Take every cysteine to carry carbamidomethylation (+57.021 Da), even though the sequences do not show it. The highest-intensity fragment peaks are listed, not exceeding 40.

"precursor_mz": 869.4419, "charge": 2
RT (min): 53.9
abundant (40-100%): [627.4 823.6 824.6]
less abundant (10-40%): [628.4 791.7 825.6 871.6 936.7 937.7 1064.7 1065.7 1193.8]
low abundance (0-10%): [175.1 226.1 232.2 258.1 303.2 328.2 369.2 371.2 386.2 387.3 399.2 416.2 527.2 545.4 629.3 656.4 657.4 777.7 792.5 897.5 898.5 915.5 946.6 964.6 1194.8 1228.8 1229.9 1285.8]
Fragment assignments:
175.1 y1+
232.2 y2+
303.2 y3+
328.2 b3-H2O+
399.2 b4-H2O+
527.2 b5-H2O+
545.4 b5+
627.4 y6+
628.4 y6+ isotope
656.4 b6-H2O+
823.6 y8+
824.6 y8+ isotope
897.5 b8-H2O+
915.5 b8+
936.7 y9+
1064.7 y10+
1193.8 y11+
1194.8 y11+ isotope
Assignment: EESAQEQLPVPQVAGR
Probability correct: 0.99
Molecular formula: C73H120N22O27
Explained intensity: 64%
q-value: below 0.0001
Protein match: Alpha-galactosidase (TGME49_254880, S8FD94)
Position in protein: 493-508
Order not shown by the fragments: E1-Q5, P9-V10, P11-V13

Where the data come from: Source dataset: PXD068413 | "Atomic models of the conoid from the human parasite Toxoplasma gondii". Organism(s): Toxoplasma gondii. Digestion was done with trypsin. What were the spectra measured on? Orbitrap Eclipse. The fragment scans are low resolution (about ±0.5 m/z).